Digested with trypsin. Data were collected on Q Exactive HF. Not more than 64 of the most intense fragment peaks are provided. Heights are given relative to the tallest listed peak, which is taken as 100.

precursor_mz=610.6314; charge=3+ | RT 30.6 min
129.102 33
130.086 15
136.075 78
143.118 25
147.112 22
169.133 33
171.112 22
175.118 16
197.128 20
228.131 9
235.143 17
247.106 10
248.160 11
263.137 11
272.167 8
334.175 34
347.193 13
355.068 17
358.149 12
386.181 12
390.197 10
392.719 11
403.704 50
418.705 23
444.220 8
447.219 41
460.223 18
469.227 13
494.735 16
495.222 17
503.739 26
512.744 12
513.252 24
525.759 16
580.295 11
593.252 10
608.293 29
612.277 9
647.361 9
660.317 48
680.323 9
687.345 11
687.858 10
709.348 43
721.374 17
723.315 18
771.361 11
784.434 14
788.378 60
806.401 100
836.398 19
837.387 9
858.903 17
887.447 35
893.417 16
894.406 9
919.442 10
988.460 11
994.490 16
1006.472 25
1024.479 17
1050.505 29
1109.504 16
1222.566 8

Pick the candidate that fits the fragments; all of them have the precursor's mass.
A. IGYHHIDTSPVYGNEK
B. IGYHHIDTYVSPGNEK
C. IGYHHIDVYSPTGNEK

Answer: A (IGYHHIDTSPVYGNEK).

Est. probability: 0.99
Annotation: 806.40: y7 | 136.08: imm(Y) | 403.70: y7^2 | 709.35: y6 | 447.22: y4 | 334.18: b3 | 129.10: y1-H2O | 169.13: internal PV-CO | 608.29: b5 | 503.74: b9-H2O^2 | 143.12: a2 | 1006.47: b9-H2O | 418.71: b7^2 | 147.11: y1 | 171.11: b2 | 197.13: internal PV | 836.40: b7 | 460.22: b8-H2O^2 | 1024.48: b9 | 858.90: y15^2 | 235.14: internal VY-CO | 721.37: b6 | 1109.50: y10 | 130.09: y1-NH3 | 469.23: b8^2 | 512.74: b9^2 | 358.15: internal GYH | 263.14: internal VY | 580.30: a5 | 390.20: y3 | 593.25: y5-NH3 | 919.44: b8-H2O | 680.32: y12^2